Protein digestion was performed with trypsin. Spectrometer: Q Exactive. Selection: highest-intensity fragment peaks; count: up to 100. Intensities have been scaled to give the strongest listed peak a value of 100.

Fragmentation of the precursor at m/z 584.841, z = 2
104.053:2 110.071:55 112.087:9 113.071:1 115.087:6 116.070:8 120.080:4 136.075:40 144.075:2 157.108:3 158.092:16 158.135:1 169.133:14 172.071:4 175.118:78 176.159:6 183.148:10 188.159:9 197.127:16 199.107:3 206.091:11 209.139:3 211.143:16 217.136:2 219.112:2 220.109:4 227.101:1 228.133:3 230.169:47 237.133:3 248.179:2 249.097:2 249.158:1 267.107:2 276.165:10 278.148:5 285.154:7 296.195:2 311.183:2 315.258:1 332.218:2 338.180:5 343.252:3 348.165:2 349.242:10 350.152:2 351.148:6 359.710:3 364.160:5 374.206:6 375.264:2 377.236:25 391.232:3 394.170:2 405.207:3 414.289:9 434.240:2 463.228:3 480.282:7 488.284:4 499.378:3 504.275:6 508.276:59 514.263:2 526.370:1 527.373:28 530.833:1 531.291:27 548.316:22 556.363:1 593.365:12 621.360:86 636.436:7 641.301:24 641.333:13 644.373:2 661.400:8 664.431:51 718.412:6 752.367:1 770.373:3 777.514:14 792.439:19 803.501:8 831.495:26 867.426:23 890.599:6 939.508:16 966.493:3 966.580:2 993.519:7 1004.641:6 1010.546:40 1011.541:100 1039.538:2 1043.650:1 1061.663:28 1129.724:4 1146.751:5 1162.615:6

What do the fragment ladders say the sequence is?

Precursor m/z 584.841, charge 2+, neutral mass 1167.667 Da.

y ladder, read from the C-terminal end, beginning with water plus a proton (19.018):
y1 175.118: +156.100 = R
y2 338.180: +163.062 = Y
y4 548.316: +210.136 = a gap that may be L/I + P (this step gives no order)
y5 661.400: +113.084 = L/I
y6 792.439: +131.039 = M
Remainder from the last y ion to MH+: 376.24 = F with the terminal +229.16

b ions read from the N-terminal end; the starting point is a proton (1.007):
b1 377.236: +376.229 = F with the terminal +229.16
b2 508.276: +131.040 = M
b3 621.360: +113.084 = L/I
b4 718.412: +97.052 = P
b5 831.495: +113.083 = L/I
The last b ion falls 319.17 short of MH+ minus water, which corresponds to a gap that may be R + Y (this step gives no order)

The peptide that matches is (+229.16)-FMIPLYR, with a calculated mass of 1167.668 Da. Note that the steps do not separate L from I.

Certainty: 99%
Labelled peaks:
m/z 104.053: imm M
m/z 112.087: imm R-NH3
m/z 120.080: imm F
m/z 136.075: imm Y
m/z 157.108: y1-H2O
m/z 158.092: y1-NH3
m/z 175.118: y1
m/z 230.169: tag ion
m/z 338.180: y2
m/z 349.242: a1
m/z 374.206: internal PLY
m/z 377.236: b1
m/z 434.240: y3-NH3
m/z 480.282: a2
m/z 508.276: b2
m/z 531.291: y4-NH3
m/z 548.316: y4
m/z 593.365: a3
m/z 621.360: b3
m/z 644.373: y5-NH3
m/z 661.400: y5
m/z 718.412: b4
m/z 792.439: y6
m/z 803.501: a5
m/z 831.495: b5